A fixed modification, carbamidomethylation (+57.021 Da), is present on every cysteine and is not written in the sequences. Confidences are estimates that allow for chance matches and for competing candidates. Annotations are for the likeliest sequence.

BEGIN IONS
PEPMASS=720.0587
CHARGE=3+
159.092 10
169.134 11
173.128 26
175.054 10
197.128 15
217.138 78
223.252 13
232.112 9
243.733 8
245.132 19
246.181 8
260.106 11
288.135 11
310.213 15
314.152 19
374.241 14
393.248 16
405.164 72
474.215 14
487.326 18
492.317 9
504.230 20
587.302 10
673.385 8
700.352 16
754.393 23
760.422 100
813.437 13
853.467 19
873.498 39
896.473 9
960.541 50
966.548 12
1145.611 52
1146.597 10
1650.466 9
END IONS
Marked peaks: 246.181 is y2, 374.241 is y4, 487.326 is y5, 673.385 is y7, 760.422 is y8, 873.498 is y9, 960.541 is y10, 1145.611 is y12, 245.132 is b2, 405.164 is b3, 504.230 is b4, 700.352 is b6, 813.437 is b7, 896.473 is b8-H2O, 217.138 is a2, 169.134 is internal VP-CO, 197.128 is internal VP, 232.112 is internal CV-CO, 260.106 is internal CV, 310.213 is internal PVL
Peptide matches:
1. MICVPVLTVGQSLSADLGAVK	0.99
Chemical formula: C94H164N24O29S2; Precursor mass error: +0.2 ppm; Intensity explained: 72%; Protein's organism: Nitrososphaera viennensis; Observed mass: 2157.154 Da; Order not shown by the fragments: M1-I2, P5-V6, T8-V9, G10-Q11, A15-D16, G18-A19, V20-K21

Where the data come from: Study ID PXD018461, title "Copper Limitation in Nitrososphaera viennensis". Species of origin: Nitrososphaera viennensis EN76. Sample conditions: strain: EN76; material: cells; treatment: copper limitation (TETA chelator); time: 13 days; extract: TRIzol protein extract. The digesting enzyme was trypsin. Which instrument? Q Exactive Plus. The peak lists were processed by MaxQuant, which moves fragments of known charge to their 1+ m/z.